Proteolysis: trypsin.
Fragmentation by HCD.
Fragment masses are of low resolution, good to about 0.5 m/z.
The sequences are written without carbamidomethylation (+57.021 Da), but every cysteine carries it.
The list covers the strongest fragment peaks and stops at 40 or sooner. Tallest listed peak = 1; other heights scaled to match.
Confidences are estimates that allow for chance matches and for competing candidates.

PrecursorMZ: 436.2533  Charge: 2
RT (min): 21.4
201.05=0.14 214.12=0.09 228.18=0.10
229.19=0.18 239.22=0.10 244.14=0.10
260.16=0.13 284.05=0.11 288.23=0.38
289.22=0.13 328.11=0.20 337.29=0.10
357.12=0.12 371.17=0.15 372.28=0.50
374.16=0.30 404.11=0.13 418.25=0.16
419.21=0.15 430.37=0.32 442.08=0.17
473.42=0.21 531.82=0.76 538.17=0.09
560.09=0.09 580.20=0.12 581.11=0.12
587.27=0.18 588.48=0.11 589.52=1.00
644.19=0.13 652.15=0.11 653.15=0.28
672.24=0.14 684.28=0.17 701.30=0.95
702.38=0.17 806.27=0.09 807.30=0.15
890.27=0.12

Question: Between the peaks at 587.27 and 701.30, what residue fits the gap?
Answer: The peaks are 114.03 apart, matching asparagine (N) with residue mass 114.04.

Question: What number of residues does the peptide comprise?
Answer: Number of residues: 8.

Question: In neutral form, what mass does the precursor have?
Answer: The expression (m/z − 1.00728) × 2 evaluates to 870.492 Da.

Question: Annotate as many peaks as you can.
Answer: {"y2": 260.16, "y3-NH3": 357.12, "a4": 371.17, "y3": 374.16, "y5": 587.27, "y6-NH3": 684.28, "y6": 701.30, "y6 13C": 702.38}

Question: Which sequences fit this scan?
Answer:
1. AVNNVNLK	99%

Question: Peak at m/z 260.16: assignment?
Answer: m/z 260.16 is identified as y2, representing the last 2 residues (LK), charge 1+.

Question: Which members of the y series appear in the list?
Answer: y2, y3, y5 and y6.